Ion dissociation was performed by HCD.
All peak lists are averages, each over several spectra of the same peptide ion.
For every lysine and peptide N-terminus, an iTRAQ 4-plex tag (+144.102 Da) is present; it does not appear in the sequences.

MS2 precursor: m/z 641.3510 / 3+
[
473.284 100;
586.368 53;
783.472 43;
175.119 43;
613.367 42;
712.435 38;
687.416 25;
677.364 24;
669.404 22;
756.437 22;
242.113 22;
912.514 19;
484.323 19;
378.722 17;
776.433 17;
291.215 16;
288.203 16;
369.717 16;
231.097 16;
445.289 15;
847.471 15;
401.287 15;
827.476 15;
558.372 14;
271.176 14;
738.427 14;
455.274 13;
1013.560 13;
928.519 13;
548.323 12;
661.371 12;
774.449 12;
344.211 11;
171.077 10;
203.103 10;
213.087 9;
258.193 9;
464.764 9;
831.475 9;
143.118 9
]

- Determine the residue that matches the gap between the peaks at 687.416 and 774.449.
  The two peaks differ by 87.033; this matches serine (S), residue mass 87.032.

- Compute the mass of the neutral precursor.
  The neutral mass is 1921.031 Da, from (m/z − 1.00728) × 3.

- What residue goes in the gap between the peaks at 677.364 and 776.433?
  Observed 99.069, residue mass 99.068, matched to valine (V).

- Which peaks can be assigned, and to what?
  * 473.28 = b3
* 586.37 = b4
* 783.47 = y7-CH4SO
* 175.12 = y1
* 613.37 = y5-CH4SO
* 712.44 = y6-CH4SO
* 687.42 = b5
* 677.36 = y5
* 669.40 = b5-H2O
* 756.44 = b6-H2O
* 912.51 = y8-CH4SO
* 484.32 = y4-CH4SO
* 776.43 = y6
* 288.20 = y2
* 231.10 = internal TE
* 445.29 = a3
* 847.47 = y7
* 401.29 = y3
* 827.48 = b7-H2O
* 558.37 = a4
* 271.18 = y2-NH3
* 455.27 = b3-H2O
* 1013.56 = y9-CH4SO
* 928.52 = b8-H2O
* 548.32 = y4
* 774.45 = b6
* 203.10 = internal TE-CO
* 213.09 = internal TE-H2O
* 258.19 = b1

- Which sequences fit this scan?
  LSQITSATEAVEM(ox)ILR
Match confidence: firm, 99%

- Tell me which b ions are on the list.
  b1, b3, b4, b5 and b6.